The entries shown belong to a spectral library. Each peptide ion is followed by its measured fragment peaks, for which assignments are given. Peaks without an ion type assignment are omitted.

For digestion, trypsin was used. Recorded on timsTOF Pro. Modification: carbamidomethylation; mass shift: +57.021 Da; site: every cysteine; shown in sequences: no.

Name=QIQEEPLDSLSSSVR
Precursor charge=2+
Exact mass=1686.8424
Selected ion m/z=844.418
M/Z|Abundance|assignment
353.17|17|b3-NH3+
370.20|6|b3+
482.22|13|b4-NH3+
499.24|13|b4+
535.28|21|y5+
611.26|9|b5-NH3+
628.28|31|b5+
714.83|7|y13-H2O++
735.39|22|y7+
835.41|43|prec-H2O++
850.42|23|y8+
1060.55|100|y10+
1318.64|10|y12+
1319.64|11|y12+ iso1
1446.70|7|y13+
Match probability: 0.99

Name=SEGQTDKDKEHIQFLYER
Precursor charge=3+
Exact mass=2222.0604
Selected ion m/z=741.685
M/Z|Abundance|assignment
402.16|25|b4+
450.20|13|y3-NH3+
467.22|13|y3+
503.20|13|b5+
553.28|19|y8++
553.79|23|y8++ iso1
580.30|28|y4+
617.81|15|y9++
618.23|11|b6+
618.31|16|y9++ iso1
628.27|59|b11++
684.81|56|b12++
685.31|60|b12++ iso1
727.37|85|y5+
735.68|43|prec-H2O+++
736.02|64|prec-NH3+++
748.84|15|b13++
803.42|26|y12++
855.42|100|y6+
860.93|8|y13++
861.35|42|b8+
911.44|24|y14++
911.95|38|y14++ iso1
968.51|61|y7+
989.44|14|b9+
995.48|8|y16-NH3++
1003.99|40|y16++
1105.58|13|y8+
1118.48|13|b10+
Match probability: 0.99